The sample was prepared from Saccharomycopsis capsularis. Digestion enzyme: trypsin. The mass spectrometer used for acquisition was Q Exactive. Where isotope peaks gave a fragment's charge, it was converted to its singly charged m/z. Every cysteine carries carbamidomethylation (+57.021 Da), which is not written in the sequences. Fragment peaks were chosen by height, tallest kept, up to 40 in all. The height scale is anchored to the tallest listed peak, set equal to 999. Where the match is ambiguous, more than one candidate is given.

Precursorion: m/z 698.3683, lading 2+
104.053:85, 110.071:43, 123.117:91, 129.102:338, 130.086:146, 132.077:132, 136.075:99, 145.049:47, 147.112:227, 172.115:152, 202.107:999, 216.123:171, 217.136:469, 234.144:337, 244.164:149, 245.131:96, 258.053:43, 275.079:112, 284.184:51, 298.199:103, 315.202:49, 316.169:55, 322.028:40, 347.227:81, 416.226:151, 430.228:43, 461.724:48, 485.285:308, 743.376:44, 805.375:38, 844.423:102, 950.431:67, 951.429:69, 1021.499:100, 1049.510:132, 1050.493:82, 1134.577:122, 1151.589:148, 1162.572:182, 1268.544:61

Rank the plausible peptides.
MIAADREYVLSK - 0.99

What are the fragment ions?
mz,ion
217.136,a2
129.102,y1-H2O
234.144,y2
147.112,y1
1162.572,b10
1151.589,y10
130.086,y1-NH3
1049.510,b9
1134.577,y10-NH3
136.075,immonium Y
245.131,b2
104.053,immonium M
347.227,y3
951.429,b8 isotope
950.431,b8
316.169,b3

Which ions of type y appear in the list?
y1, y2, y3 and y10.

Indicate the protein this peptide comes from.
homocitrate synthase (DASC09_000470, A0AAV5QDG0, Saccharomycopsis crataegensis), residues 275 to 286.